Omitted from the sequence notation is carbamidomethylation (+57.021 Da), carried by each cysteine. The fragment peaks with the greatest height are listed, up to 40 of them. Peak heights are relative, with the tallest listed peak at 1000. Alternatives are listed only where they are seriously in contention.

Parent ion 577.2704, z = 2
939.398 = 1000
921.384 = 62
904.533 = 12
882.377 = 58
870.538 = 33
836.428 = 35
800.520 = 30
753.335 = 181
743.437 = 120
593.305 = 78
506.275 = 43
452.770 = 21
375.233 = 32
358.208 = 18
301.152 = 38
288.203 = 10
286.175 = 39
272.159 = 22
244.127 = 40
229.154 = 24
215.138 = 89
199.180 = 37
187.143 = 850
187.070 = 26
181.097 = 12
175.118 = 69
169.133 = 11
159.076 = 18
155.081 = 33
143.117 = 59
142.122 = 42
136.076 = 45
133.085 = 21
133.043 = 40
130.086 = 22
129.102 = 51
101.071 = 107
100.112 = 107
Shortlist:
1) TIGECSMSLR, secure
Modifications: only the fixed ones
Molecular formula: C45H80N14O17S2
Precursor mass error: -0.4 ppm
Share of listed intensity explained: 73%
Bond coverage: 8 of 9
Protein: Tandem C2 domains nuclear protein (TC2N, Q8N9U0)
Residues: 320-329
Order taken from the database: T1-I2
Explained peaks:
y1 175.118
y2 288.203
y3 375.233
y4 506.275
y5 593.305
y6 753.335
y7 882.377
y8 939.398
b2 215.138
b3 272.159
y3-NH3 358.208
y8-H2O 921.384
a2 187.143
int GE-CO 159.076
int GE 187.070
imm(C(cam)) 133.043

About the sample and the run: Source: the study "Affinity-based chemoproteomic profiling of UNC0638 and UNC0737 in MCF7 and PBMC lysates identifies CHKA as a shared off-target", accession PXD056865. The sample material stems from Homo sapiens. Affinity-based chemoproteomics was used to find protein targets of the G9a/GLP inhibitor UNC0638 and its inactive control UNC0737. A biotinylated UNC0638 analogue on streptavidin beads enriched binders from MCF7 or PBMC lysates pre-incubated with DMSO, UNC0638 or UNC0737 as competitors. The digest was prepared with trypsin. The instrument in this experiment was Q Exactive. Fragment peaks have been charge-reduced to 1+ wherever their charge could be determined.